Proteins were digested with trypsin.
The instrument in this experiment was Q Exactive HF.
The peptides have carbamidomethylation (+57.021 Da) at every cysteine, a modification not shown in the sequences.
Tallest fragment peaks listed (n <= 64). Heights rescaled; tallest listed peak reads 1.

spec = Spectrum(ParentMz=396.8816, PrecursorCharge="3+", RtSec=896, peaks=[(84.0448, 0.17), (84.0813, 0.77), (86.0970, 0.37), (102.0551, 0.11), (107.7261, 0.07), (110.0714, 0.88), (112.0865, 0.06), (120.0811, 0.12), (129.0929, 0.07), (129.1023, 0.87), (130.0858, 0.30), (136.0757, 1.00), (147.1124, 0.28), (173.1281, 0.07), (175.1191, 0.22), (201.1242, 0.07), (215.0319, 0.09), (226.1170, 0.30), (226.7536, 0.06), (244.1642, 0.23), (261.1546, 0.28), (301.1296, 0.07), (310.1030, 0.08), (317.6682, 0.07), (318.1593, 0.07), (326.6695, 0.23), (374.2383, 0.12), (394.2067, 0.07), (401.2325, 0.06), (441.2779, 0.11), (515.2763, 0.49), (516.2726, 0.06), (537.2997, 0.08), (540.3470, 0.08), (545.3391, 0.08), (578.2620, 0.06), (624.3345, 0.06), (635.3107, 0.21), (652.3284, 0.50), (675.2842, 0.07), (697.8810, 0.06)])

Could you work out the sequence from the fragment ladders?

For precursor m/z 396.8816 and charge 3+: neutral mass 1187.623 Da.

y ladder, starting at 19.018 for water plus a proton, read from the C-terminus:
y1 147.1124: +128.0946 = K
y2 261.1546: +114.0422 = N
y3 374.2383: +113.0837 = L/I
y4 537.2997: +163.0614 = Y
MH+ exceeds the last y ion by 651.33, corresponding to a stretch of undetermined residues

b series | from N-terminus | start H+ (1.007):
b(n) 401.2325: +400.2252 = a stretch of undetermined residues
b(n) 515.2763: +114.0438 = N
b(n) 652.3284: +137.0521 = H

That gives (400.2252 Da)NHYLNK; these steps do not settle the rest. Each L may be isoleucine.

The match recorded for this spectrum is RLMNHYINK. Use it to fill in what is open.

400.2252: RLM, 400.226 by calculation
Whole peptide: calculated 1187.623 Da, measured 1187.623.

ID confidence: 99%
Fragment matches:
136.0757	immonium Y
110.0714	immonium H
129.1023	y1-H2O
84.0813	immonium K-NH3
652.3284	b5
515.2763	b4
86.0970	immonium L/I
130.0858	y1-NH3
261.1546	y2
147.1124	y1
326.6695	b5 2+
635.3107	b5-NH3
374.2383	y3
537.2997	y4
301.1296	int. HY
318.1593	b5-NH3 2+
317.6682	b5-H2O 2+
112.0865	immonium R-NH3
624.3345	a5
401.2325	b3